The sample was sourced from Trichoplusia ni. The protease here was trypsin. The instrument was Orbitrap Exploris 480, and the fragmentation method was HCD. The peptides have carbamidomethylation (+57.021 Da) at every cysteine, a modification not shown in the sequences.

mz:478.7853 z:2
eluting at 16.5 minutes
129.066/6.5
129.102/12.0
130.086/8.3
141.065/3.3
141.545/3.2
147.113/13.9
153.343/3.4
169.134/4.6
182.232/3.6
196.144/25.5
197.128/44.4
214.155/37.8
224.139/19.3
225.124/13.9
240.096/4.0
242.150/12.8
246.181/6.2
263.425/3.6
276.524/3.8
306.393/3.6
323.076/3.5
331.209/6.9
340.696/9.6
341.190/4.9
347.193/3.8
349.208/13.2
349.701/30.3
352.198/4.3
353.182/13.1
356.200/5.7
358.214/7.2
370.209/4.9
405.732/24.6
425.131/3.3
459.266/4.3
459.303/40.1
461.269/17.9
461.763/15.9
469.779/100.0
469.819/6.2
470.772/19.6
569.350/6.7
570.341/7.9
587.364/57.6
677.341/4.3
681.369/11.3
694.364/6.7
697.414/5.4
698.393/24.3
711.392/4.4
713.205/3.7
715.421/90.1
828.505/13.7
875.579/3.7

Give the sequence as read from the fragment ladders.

Neutral precursor mass: 955.556 Da, from m/z 478.7853 at charge 2+.

y fragments, read from the C-terminus, starting with one water and one proton (19.018):
y1 147.113: +128.095 = K
y2 246.181: +99.068 = V
y4 459.303: +213.122 = a gap that fits G + R, or N + V (order open)
y5 587.364: +128.061 = Q
y6 715.421: +128.057 = Q
y7 828.505: +113.084 = L/I
Spacing between the final y ion and MH+: 128.06 = Q

Start at 1.007 (a proton) and follow the b series from the N-terminus:
b2 242.150: +241.143 = a gap that fits L/I + Q (order open)
b3 370.209: +128.059 = Q
b 711.392: +341.183 = a gap, left open
The last b ion falls 227.16 short of MH+ minus water, which corresponds to a gap that fits K + V (order open)

Reading, N- to C-terminus: QLQQ[gap 213.122]VK (unresolved stretches are given as masses). Read L as L or I.

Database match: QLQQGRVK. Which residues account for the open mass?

213.122 = GR (calculated 213.123)
Its calculated mass is 955.556 Da, and the precursor gives 955.556.

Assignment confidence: 99%
Assigned peaks:
ion	m/z
y1	147.113
y2	246.181
y4	459.303
y5	587.364
y6	715.421
y6(2+)	358.214
y7	828.505
b2	242.150
b3	370.209
b6	711.392
b6(2+)	356.200
b7(2+)	405.732
y1-H2O	129.102
y1-NH3	130.086
y5-NH3	570.341
y6-NH3	698.393
y6-NH3(2+)	349.701
b2-H2O	224.139
b2-NH3	225.124
b3-H2O	352.198
b3-NH3	353.182
b6-NH3	694.364
b6-H2O(2+)	347.193
a2	214.155
prec-H2O(2+)	469.779